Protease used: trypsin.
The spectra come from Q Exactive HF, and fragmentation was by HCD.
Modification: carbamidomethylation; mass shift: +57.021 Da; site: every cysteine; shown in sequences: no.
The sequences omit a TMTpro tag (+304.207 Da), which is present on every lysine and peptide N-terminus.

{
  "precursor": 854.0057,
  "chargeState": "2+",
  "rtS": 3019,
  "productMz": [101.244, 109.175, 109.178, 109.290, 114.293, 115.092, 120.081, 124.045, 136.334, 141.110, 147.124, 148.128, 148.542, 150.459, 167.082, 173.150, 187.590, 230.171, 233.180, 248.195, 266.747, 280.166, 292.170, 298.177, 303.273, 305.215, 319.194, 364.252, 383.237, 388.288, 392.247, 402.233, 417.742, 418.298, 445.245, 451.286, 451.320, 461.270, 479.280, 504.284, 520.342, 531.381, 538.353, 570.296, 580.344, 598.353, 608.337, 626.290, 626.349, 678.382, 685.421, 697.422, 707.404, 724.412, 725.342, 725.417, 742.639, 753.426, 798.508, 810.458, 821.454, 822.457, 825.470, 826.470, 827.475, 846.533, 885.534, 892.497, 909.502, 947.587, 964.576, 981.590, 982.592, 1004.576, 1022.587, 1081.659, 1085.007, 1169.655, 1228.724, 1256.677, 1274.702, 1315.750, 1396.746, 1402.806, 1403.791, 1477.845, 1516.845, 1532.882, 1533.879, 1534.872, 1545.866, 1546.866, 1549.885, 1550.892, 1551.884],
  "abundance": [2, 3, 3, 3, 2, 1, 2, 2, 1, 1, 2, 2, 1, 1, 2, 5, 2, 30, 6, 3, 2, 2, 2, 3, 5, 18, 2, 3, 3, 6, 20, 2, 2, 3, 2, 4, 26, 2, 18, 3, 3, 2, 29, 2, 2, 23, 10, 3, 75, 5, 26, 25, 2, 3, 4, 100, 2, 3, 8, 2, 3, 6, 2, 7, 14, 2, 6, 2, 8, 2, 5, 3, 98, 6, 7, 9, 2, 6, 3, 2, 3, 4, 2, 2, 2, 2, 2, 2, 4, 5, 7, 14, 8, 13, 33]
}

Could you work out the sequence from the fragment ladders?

The precursor ion (m/z 854.0057, charge 2+) has a neutral mass of 1705.997 Da.

Stepping through the y ions from the C-terminus, beginning from water plus a proton (19.018):
y1 451.320: +432.302 = K(+304.21)
y2 538.353: +87.033 = S
y3 685.421: +147.068 = F
y4 798.508: +113.087 = L/I
y5 885.534: +87.026 = S
y6 982.592: +97.058 = P
y7 1081.659: +99.067 = V
y8 1228.724: +147.065 = F
y9 1315.750: +87.026 = S
Taking the last y ion from MH+ leaves 391.25 = S with the terminal +304.21

For the b series, read from the N-terminus and start from a proton (1.007):
b1 392.247: +391.240 = S with the terminal +304.21
b2 479.280: +87.033 = S
b3 626.349: +147.069 = F
b4 725.417: +99.068 = V
b6 909.502: +184.085 = a gap that may be P + S (this step gives no order)
b7 1022.587: +113.085 = L/I
b8 1169.655: +147.068 = F
b9 1256.677: +87.022 = S
Going from the last b ion to the whole peptide (MH+ minus water): 432.32 = K(+304.21)

Sequence matched: SSFVPSLFSK (theoretical mass 1705.990 Da). Note that the steps do not separate L from I.

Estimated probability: 99%
What each peak is:
- 725.417: b4
- 982.592: y6
- 626.349: b3
- 538.353: y2
- 451.320: y1
- 685.421: y3
- 697.422: a4
- 598.353: a3
- 392.247: b1
- 479.280: b2
- 305.215: cleaved tag
- 608.337: b3-H2O
- 1081.659: y7
- 798.508: y4
- 909.502: b6
- 1022.587: b7
- 885.534: y5
- 1169.655: b8
- 1004.576: b7-H2O
- 964.576: y6-H2O
- 1315.750: y9
- 451.286: a2
- 364.252: a1
- 298.177: internal PSL
- 520.342: y2-H2O
- 1228.724: y8
- 461.270: b2-H2O
- 120.081: immonium F
- 1256.677: b9
- 445.245: internal PSLF
- 707.404: b4-H2O
- 280.166: internal PSL-H2O